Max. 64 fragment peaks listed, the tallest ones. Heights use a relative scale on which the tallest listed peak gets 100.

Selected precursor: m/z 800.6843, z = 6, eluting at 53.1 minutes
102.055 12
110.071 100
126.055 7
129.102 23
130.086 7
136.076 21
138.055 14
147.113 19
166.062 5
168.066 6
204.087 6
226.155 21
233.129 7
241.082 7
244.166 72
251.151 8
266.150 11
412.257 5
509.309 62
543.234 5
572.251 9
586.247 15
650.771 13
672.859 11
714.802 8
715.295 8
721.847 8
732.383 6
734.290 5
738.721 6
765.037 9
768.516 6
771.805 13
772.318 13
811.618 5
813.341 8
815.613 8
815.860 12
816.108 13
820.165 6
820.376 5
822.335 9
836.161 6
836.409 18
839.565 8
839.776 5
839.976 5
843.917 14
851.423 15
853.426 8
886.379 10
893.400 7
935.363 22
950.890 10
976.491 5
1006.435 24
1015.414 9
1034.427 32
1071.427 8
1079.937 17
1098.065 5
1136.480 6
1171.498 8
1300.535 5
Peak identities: y1 +K at 147.113; y2 +P at 244.166; y4 +PA at 412.257; y5 +P at 509.309; y12(2+) at 721.847; b6 at 734.290; b8 +SN at 935.363; b9 +V at 1034.427; b10 +H at 1171.498; b10(2+) at 586.247; b11 +E at 1300.535; b11(2+) at 650.771; b12(2+) +Q at 714.802; b15(2+) +NTQ at 886.379; b16(2+) +E at 950.890; b17(2+) +E at 1015.414; b18(2+) +E at 1079.937; b19(2+) +I at 1136.480; y1-H2O at 129.102; y1-NH3 at 130.086; y2-H2O at 226.155; y12-H3PO4(2+) at 672.859; b14-H2O(2+) at 813.341; b18-NH3(2+) at 1071.427; a9 at 1006.435; IH internal at 251.151; PPA internal at 266.150; PC[Carbamidomethyl]ER internal at 543.234; E immonium at 102.055; H immonium at 110.071
Proposed sequence: SSRNC[Carbamidomethyl]ESNVHEQNTQEEEIHPC[Carbamidomethyl]ERPKT[Phospho]PC[Carbamidomethyl]ERPIT[Phospho]PPAPK
Match probability: 70%
Not ruled out: none in contention

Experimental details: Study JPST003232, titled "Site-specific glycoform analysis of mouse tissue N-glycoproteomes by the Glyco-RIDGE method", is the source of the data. This one is from Mus musculus. The sample: material: testis. Proteolysis was carried out with trypsin. Which instrument? LTQ Orbitrap Velos.